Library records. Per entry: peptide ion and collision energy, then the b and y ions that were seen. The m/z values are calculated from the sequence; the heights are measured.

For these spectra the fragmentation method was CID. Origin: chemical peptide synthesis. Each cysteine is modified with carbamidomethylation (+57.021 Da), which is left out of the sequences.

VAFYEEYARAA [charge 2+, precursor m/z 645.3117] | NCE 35
276.15:2 (y5++)
317.19:15 (y3)
318.18:8 (b3)
388.23:17 (y4)
405.19:1 (y7++)
481.24:8 (b4)
486.72:7 (y8++)
551.29:51 (y5)
560.26:46 (y9++)
565.27:100 (b9++)
595.78:9 (y10++)
600.79:84 (b10++)
610.29:22 (b5)
680.34:22 (y6)
739.33:10 (b6)
809.38:29 (y7)
902.39:11 (b7)
972.44:20 (y8)
973.43:24 (b8)
1119.51:14 (y9)
1129.53:22 (b9)
1190.55:2 (y10)

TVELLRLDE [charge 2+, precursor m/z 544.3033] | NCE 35
201.12:24 (b2)
263.09:8 (y2)
330.17:11 (b3)
356.72:2 (b6++)
376.17:11 (y3)
413.26:47 (b7++)
443.25:14 (b4)
444.25:10 (y7++)
470.78:20 (b8++)
493.78:7 (y8++)
532.27:29 (y4)
556.33:5 (b5)
645.36:29 (y5)
712.44:18 (b6)
758.44:23 (y6)
825.52:17 (b7)
887.48:100 (y7)
940.55:18 (b8)

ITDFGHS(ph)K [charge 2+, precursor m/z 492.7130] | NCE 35
147.11:3 (y1)
215.14:27 (b2)
254.60:3 (y4++)
314.11:8 (y2)
328.13:3 (y5++)
330.17:12 (b3)
385.65:15 (y6++)
419.66:7 (b7++)
436.17:100 (y7++)
451.17:16 (y3)
477.23:23 (b4)
508.19:12 (y4)
534.26:4 (b5)
655.26:26 (y5)
671.31:6 (b6)
770.29:46 (y6)
838.31:11 (b7)
871.33:13 (y7)

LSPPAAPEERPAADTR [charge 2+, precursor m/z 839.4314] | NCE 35
276.17:31 (y2)
391.19:1 (y3)
537.30:2 (b6)
571.28:1 (y10++)
606.80:3 (y11++)
608.82:1 (b12++)
630.32:5 (y6)
690.85:1 (y13++)
739.37:23 (y14++)
763.40:2 (b8)
782.89:2 (y15++)
786.42:10 (y7)
892.44:1 (b9)
915.46:4 (y8)
1048.54:4 (b10)
1141.56:4 (y10)
1402.70:100 (b14)
1503.74:2 (b15)

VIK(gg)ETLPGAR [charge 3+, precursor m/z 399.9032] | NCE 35
175.12:16 (y1)
200.62:100 (y4++)
213.16:13 (b2)
228.15:2 (b3++)
246.16:3 (y2)
257.16:2 (y5++)
303.18:17 (y3)
307.68:2 (y6++)
343.20:4 (b5++)
372.21:7 (y7++)
400.23:2 (y4)
448.27:3 (b7++)
455.30:2 (b3)
493.27:28 (y8++)
513.31:2 (y5)
549.82:1 (y9++)
584.34:4 (b4)
685.39:8 (b5)
798.47:31 (b6)

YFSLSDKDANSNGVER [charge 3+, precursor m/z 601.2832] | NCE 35
304.16:2 (y2)
311.14:15 (b2)
388.19:1 (y7++)
398.17:3 (b3)
460.25:6 (y4)
511.26:2 (b4)
514.24:2 (b9++)
545.27:4 (y10++)
571.26:4 (b10++)
574.29:7 (y5)
614.78:1 (b11++)
646.30:21 (y12++)
661.33:4 (y6)
671.80:3 (b12++)
702.84:5 (y13++)
713.31:1 (b6)
746.36:100 (y14++)
749.84:2 (b14++)
775.37:2 (y7)
814.37:1 (b15++)
819.89:3 (y15++)
846.41:2 (y8)
1027.47:1 (b9)

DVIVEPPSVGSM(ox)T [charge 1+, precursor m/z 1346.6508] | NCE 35
694.31:2 (y7)
791.36:100 (y8)
837.44:2 (b8)
920.40:8 (y9)
936.50:21 (b9)
993.53:2 (b10)
1019.47:4 (y10)
1080.56:3 (b11)
1132.56:4 (y11)
1227.59:10 (b12)

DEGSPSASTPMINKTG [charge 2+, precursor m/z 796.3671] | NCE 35
245.08:5 (b2)
302.10:4 (b3)
305.18:6 (y3)
389.13:18 (b4)
419.22:29 (y4)
431.23:2 (y8++)
474.74:2 (y9++)
486.18:2 (b5)
510.26:3 (y10++)
532.31:11 (y5)
553.78:3 (y11++)
573.22:7 (b6)
602.31:94 (y12++)
644.25:13 (b7)
645.82:24 (y13++)
663.35:4 (y6)
674.33:39 (y14++)
708.33:7 (b14++)
731.28:19 (b8)
738.85:9 (y15++)
758.85:76 (b15++)
760.40:100 (y7)
832.33:25 (b9)
861.45:28 (y8)
929.38:3 (b10)
948.48:31 (y9)
1019.52:11 (y10)
1060.43:10 (b11)
1106.55:5 (y11)
1173.51:33 (b12)
1203.60:61 (y12)
1287.55:12 (b13)
1290.64:5 (y13)
1347.66:2 (y14)
1415.65:1 (b14)

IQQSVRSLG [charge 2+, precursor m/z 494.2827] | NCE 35
189.12:2 (y2)
242.15:32 (b2)
276.16:2 (y3)
356.71:3 (b6++)
370.21:13 (b3)
373.71:3 (y7++)
400.22:15 (b7++)
432.26:16 (y4)
437.74:16 (y8++)
457.24:87 (b4)
531.32:8 (y5)
556.31:4 (b5)
618.36:31 (y6)
712.41:8 (b6)
746.42:100 (y7)
799.44:9 (b7)
874.47:2 (y8)

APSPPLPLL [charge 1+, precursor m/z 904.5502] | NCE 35
342.24:7 (y3)
450.23:2 (b5)
455.32:1 (y4)
552.38:3 (y5)
563.32:37 (b6)
649.43:100 (y6)
660.37:1 (b7)
736.46:12 (y7)
773.46:18 (b8)
833.51:2 (y8)